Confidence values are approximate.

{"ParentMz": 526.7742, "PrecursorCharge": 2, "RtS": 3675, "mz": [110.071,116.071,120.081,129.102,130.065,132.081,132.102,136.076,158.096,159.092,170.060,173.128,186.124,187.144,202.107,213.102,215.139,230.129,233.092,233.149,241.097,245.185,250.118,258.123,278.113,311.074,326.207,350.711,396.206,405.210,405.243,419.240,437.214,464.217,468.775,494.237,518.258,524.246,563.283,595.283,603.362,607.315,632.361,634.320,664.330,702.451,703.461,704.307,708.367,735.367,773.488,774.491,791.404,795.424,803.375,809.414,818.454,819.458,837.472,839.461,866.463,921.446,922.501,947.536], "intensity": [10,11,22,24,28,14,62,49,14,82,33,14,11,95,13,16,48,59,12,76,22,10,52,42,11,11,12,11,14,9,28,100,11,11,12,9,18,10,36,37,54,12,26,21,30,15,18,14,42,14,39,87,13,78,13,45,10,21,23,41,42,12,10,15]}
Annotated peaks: y1 +I 132.102 | y2 +T 233.149 | y6 632.361 | y7 +Y 795.424 | y8 +A 866.463 | b2 +WA 258.123 | b8 921.446 | y2-H2O 215.139 | b6-NH3 704.307 | b7-NH3 803.375 | a2 230.129 | p-NH3²⁺ 518.258 | internal YGKD 464.217 | imm. Y 136.076 | imm. W 159.092
Matches:
1. WAYGKDVTI	0.99
Elemental formula: C50H73N11O14 | Calculated monoisotopic mass: 1051.5338 Da | Measured neutral mass: 1051.534 Da | Order taken from the database: G4-V7

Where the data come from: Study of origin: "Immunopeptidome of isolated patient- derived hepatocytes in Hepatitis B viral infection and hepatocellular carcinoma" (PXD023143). Taxon: Homo sapiens. Sample details: extract: HLA-I bound peptides (immunoprecipitation). A protease was not used on the sample before the peptides were measured. Which instrument and fragmentation? Orbitrap Fusion Lumos and HCD.